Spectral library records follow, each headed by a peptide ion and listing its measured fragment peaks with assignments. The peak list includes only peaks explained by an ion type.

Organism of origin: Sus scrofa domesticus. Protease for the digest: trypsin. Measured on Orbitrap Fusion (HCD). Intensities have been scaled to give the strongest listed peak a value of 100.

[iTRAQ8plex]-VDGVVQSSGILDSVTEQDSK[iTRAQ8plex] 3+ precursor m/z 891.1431
1) 157.10 16 [internal-GV]
2) 229.12 16 [internal-LD]
3) 404.28 53 [b1]
4) 451.31 96 [y1]
5) 519.31 54 [b2]
6) 538.35 61 [y2]
7) 653.37 40 [y3]
8) 675.39 100 [b4]
9) 764.40 20 [y4-NH3]
10) 774.46 90 [b5]
11) 781.43 38 [y4]
12) 902.52 52 [b6]
13) 910.47 22 [y5]
14) 971.54 15 [b7-H2O]
15) 989.55 24 [b7]
16) 1011.52 60 [y6]
17) 1115.59 24 [b9-H2O]
18) 1133.61 84 [b9]
19) 1246.70 31 [b10]
Match confidence: 0.99

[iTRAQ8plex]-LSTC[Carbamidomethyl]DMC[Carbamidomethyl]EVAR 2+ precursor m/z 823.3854
1) 133.04 11 [imm C(cam)]
2) 158.09 10 [y1-NH3]
3) 175.12 66 [y1]
4) 229.13 11 [y2-NH3]
5) 246.16 15 [y2]
6) 276.07 7 [internal-C[Carbamidomethyl]D]
7) 290.08 13 [internal-C[Carbamidomethyl]E]
8) 292.08 5 [internal-MC[Carbamidomethyl]]
9) 328.20 5 [y3-NH3]
10) 345.23 33 [y3]
11) 377.11 7 [internal-TC[Carbamidomethyl]D]
12) 389.15 8 [internal-C[Carbamidomethyl]EV]
13) 407.11 7 [internal-C[Carbamidomethyl]DM]
14) 421.12 10 [internal-MC[Carbamidomethyl]E]
15) 464.15 8 [internal-STC[Carbamidomethyl]D]
16) 474.27 12 [y4]
17) 477.33 5 [a2]
18) 487.31 10 [b2-H2O]
19) 505.33 14 [b2]
20) 588.36 5 [b3-H2O]
21) 606.37 5 [b3]
22) 634.30 14 [y5]
23) 765.34 100 [y6]
24) 814.38 5 [prec-H2O²⁺]
25) 880.36 17 [y7]
26) 881.43 32 [b5]
27) 1012.47 10 [b6]
28) 1040.40 18 [y8]
29) 1141.45 25 [y9]
30) 1210.47 5 [y10-H2O]
31) 1228.48 78 [y10]
32) 1301.55 9 [b8]
Match confidence: 0.99

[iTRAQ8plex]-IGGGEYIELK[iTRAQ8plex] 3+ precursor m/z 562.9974
1) 136.08 75 [imm Y]
2) 187.07 4 [internal-GE]
3) 215.14 8 [internal-IE-CO]
4) 243.13 6 [internal-IE]
5) 244.09 2 [internal-GGE]
6) 249.16 7 [internal-YI-CO]
7) 277.16 2 [internal-YI]
8) 282.70 3 [y2²⁺]
9) 301.11 3 [internal-GGGE]
10) 390.30 5 [a1]
11) 418.29 40 [b1]
12) 451.31 75 [y1]
13) 475.32 10 [b2]
14) 532.33 7 [b3]
15) 589.36 16 [b4]
16) 675.43 10 [y3-H2O]
17) 690.40 17 [a5]
18) 693.44 23 [y3]
19) 718.40 100 [b5]
20) 806.53 5 [y4]
21) 853.47 20 [a6]
22) 881.46 62 [b6]
23) 966.55 2 [a7]
24) 994.55 9 [b7]
25) 1123.59 7 [b8]
Match confidence: 0.99

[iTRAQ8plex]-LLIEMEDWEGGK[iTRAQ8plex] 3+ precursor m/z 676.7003
1) 159.09 100 [imm W]
2) 245.08 4 [internal-ED]
3) 261.09 6 [internal-EM]
4) 274.12 9 [internal-DW-CO]
5) 302.11 10 [internal-DW]
6) 376.12 6 [internal-MED]
7) 390.30 7 [a1]
8) 418.29 62 [b1]
9) 451.31 27 [y1]
10) 503.38 7 [a2]
11) 508.34 16 [y2]
12) 531.38 57 [b2]
13) 565.36 66 [y3]
14) 616.47 5 [a3]
15) 644.46 31 [b3]
16) 694.40 21 [y4]
17) 773.50 42 [b4]
18) 880.48 5 [y5]
19) 904.55 10 [b5]
20) 1033.59 6 [b6]
21) 1148.62 26 [b7]
Match confidence: 0.99